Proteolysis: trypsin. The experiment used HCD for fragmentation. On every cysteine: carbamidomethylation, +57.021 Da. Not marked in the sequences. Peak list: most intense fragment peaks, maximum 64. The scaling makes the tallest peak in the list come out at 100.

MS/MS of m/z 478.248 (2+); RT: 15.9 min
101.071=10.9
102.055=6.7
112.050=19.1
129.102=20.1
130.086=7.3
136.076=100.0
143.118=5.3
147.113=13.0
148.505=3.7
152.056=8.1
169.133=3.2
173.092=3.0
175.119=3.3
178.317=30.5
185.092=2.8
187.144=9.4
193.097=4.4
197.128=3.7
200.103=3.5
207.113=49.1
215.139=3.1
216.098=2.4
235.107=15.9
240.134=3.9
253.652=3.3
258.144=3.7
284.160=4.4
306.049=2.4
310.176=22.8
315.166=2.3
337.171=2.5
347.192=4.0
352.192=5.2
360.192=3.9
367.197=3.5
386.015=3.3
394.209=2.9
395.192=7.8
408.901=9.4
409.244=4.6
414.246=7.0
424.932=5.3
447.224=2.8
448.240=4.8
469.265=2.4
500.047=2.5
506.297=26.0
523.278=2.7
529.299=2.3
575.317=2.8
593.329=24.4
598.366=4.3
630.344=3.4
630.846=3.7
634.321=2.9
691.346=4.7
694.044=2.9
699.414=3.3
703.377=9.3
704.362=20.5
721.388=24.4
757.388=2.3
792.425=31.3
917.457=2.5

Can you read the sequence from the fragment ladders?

Precursor m/z = 478.248, charge = 2+, neutral mass = 954.481 Da.

y series, read from the C-terminus, beginning at water plus a proton (19.018):
y1 147.113: +128.095 = K
y2 310.176: +163.063 = Y
y3 409.244: +99.068 = V
y4 506.297: +97.053 = P
y5 593.329: +87.032 = S
y6 721.388: +128.059 = Q
y7 792.425: +71.037 = A
Gap between the last y ion and the whole peptide (MH+): 163.06 = Y

YAQSPVYK, calculated mass 954.481 Da, is the peptide that was matched.

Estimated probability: 0.99
Explained peaks:
immonium Y: 136.076
a(2): 207.113
y(7): 792.425
y(4): 506.297
y(5): 593.329
y(6): 721.388
y(2): 310.176
y(6)-17: 704.362
y(1)-18: 129.102
b(2): 235.107
y(1): 147.113
immonium Q: 101.071
y(6)-18: 703.377
y(1)-17: 130.086
y(6)-18(2+): 352.192
y(3): 409.244
internal SPV: 284.160
internal PVY: 360.192
internal PV: 197.128
internal AQ: 200.103
y(4)(2+): 253.652
internal PV-28: 169.133
internal SP: 185.092
y(5)-18: 575.317
internal SPVY: 447.224
internal QS: 216.098